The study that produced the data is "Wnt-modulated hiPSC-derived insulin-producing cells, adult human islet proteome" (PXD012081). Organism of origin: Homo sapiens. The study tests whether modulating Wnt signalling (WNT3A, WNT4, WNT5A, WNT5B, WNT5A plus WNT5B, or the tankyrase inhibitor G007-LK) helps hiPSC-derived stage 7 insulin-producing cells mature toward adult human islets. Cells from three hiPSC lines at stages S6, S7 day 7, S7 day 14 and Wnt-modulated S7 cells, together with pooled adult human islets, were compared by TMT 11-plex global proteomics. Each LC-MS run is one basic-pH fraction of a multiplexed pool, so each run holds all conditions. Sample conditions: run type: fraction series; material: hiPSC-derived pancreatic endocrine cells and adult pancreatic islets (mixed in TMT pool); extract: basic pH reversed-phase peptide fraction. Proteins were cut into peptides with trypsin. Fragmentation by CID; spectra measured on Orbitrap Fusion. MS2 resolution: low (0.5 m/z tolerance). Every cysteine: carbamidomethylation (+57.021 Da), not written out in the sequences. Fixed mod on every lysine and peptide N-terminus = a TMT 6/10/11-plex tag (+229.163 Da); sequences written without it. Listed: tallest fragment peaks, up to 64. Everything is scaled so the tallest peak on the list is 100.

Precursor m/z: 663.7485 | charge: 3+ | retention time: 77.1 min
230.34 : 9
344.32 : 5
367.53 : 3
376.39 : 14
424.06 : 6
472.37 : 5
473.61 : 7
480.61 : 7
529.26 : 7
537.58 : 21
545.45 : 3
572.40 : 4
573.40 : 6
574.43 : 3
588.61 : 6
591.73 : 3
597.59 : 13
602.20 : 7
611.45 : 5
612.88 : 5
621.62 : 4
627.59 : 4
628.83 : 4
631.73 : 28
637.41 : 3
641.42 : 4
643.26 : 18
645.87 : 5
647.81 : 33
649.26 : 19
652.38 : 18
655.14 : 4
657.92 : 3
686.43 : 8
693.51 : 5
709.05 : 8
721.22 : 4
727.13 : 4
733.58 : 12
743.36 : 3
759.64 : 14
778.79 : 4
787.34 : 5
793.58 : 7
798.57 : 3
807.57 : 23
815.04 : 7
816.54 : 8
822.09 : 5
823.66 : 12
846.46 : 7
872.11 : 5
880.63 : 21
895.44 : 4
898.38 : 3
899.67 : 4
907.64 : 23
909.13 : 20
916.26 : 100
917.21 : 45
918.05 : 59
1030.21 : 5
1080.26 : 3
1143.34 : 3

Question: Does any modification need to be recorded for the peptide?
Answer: Nope.

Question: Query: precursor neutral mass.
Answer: 1988.224 Da. Working: subtract the proton mass 1.00728 from the m/z, then multiply by 3.

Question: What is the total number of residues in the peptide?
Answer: Length: 11 residues.

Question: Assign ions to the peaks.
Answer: 344.32 is b1 | 376.39 is y1 | 472.37 is b2 | 537.58 is y5++ | 572.40 is b8++ | 573.40 is b3 | 574.43 is b3 isotope | 602.20 is y6++ | 652.38 is y7++ | 686.43 is b4 | 709.05 is y8++ | 733.58 is y2 | 759.64 is y9++ | 787.34 is b5 | 807.57 is b10++ | 823.66 is y10++ | 916.26 is b6 | 917.21 is b6 isotope

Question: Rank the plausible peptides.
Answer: NQTLTENLLKK
Assignment confidence: high, 99%

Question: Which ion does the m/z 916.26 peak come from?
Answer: That's b6 at m/z 916.26, in other words the first 6 residues (NQTLTE), charge 1+.

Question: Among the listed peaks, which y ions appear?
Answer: y1, y2, y5, y6, y7, y8, y9 and y10.

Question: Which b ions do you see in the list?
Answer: b1, b2, b3, b4, b5, b6, b8 and b10.

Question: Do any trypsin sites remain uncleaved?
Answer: missed=1; after K10.